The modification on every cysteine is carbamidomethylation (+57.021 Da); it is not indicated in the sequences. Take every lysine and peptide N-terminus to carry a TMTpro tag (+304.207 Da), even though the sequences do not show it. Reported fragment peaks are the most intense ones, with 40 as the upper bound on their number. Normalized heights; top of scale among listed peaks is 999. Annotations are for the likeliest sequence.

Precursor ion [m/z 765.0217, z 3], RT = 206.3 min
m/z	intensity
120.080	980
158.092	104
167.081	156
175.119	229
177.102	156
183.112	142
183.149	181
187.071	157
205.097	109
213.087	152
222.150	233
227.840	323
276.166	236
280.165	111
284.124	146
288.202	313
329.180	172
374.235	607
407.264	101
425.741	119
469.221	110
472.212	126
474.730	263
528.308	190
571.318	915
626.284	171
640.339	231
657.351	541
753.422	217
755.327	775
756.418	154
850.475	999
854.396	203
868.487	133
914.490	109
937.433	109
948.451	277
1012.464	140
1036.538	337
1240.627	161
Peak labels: 175.12 y1 | 288.20 y2 | 571.32 y5 | 948.45 y8 | 474.73 y8(2+) | 472.21 b1 | 626.28 b3 | 755.33 b4 | 854.40 b5 | 1012.46 b7 | 158.09 y1-17 | 640.34 y6-98 | 753.42 y7-98 | 850.48 y8-98 | 425.74 y8-98(2+) | 1036.54 y10-98 | 1240.63 y12-98 | 528.31 b3-98 | 657.35 b4-98 | 756.42 b5-98 | 937.43 b6-18 | 914.49 b7-98 | 177.10 internal GF-28 | 187.07 internal GE | 205.10 internal GF | 284.12 internal PGE | 120.08 imm. F
Suggested sequence: S(ph)PGEVTGFGEPLS(ph)PGEIR
Posterior probability: 99%
Mass error: +1.4 ppm
Backbone bonds with an ion: 9 of 17
Organism: Homo sapiens
Observed mass: 2292.043 Da

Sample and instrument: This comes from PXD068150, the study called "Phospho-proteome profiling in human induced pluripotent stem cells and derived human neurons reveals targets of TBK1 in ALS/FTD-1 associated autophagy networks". organism=Homo sapiens. The digesting enzyme was trypsin. Ions fragmented via HCD.